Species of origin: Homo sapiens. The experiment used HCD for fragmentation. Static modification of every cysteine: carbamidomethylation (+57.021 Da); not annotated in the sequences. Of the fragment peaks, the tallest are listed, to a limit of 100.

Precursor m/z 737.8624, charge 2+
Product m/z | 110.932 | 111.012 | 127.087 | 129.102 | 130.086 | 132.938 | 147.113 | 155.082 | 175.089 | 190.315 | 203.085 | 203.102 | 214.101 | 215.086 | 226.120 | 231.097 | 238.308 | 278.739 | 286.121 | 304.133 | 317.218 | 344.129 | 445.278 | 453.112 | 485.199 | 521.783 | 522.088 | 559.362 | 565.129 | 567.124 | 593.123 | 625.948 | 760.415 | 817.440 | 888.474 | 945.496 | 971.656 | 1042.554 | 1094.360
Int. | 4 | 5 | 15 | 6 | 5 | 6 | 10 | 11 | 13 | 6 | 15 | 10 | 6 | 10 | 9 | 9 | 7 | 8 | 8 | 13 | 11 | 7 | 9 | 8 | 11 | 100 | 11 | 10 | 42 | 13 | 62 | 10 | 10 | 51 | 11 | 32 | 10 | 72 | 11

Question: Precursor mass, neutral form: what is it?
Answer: 1473.710 Da; that is (m/z − 1.00728) times 2.

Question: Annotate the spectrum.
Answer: int(PG-CO) = 127.087, y_1-H2O = 129.102, y_1-NH3 = 130.086, y_1 = 147.113, int(PG) = 155.082, a_2 = 175.089, b_2 = 203.085, int(TE-CO) = 203.102, int(PGA) = 226.120, int(TE) = 231.097, b_3-H2O = 286.121, b_3 = 304.133, y_3 = 317.218, y_4 = 445.278, int(PGAGSD) = 485.199, y_11++ = 521.783, y_7 = 760.415, y_8 = 817.440, y_9 = 888.474, y_10 = 945.496, y_11 = 1042.554

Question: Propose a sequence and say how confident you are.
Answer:
#1 AMTEPGAGSDLQGIK (confidence 99%)

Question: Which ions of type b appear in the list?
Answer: b2 and b3.

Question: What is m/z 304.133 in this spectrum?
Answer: It is b_3 at m/z 304.133: the first 3 residues (AMT), charge 1+.

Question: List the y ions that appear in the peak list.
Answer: y1, y3, y4, y7, y8, y9, y10 and y11.